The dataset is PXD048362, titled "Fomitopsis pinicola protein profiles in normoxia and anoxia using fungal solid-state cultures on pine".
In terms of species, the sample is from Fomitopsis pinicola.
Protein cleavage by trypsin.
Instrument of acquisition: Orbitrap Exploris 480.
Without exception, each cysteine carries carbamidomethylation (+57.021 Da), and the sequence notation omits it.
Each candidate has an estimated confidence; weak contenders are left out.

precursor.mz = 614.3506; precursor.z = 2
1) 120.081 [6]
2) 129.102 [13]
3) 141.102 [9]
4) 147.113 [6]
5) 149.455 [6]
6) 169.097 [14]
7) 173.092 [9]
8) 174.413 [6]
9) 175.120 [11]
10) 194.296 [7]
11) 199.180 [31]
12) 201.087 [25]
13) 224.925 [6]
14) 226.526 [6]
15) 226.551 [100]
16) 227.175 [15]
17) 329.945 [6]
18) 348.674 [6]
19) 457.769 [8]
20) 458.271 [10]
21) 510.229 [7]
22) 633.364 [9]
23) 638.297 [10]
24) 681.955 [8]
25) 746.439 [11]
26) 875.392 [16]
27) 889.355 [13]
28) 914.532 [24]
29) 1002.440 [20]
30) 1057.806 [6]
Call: AEIPALASSGIAK - 0.90
Elemental formula: C54H94N14O18
Theoretical neutral mass: 1226.6871 Da
Backbone bonds with an ion: 5 of 12
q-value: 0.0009
Protein: Protein kinase domain-containing protein (FOMPIDRAFT_86274, S8EUX0)
Protein positions: 437-449
Identified fragments: {"b2": 201.087, "y10": 914.532, "y1-H2O": 129.102, "y8": 746.439, "a2": 173.092, "y7": 633.364, "y10++": 457.769, "y1": 147.113}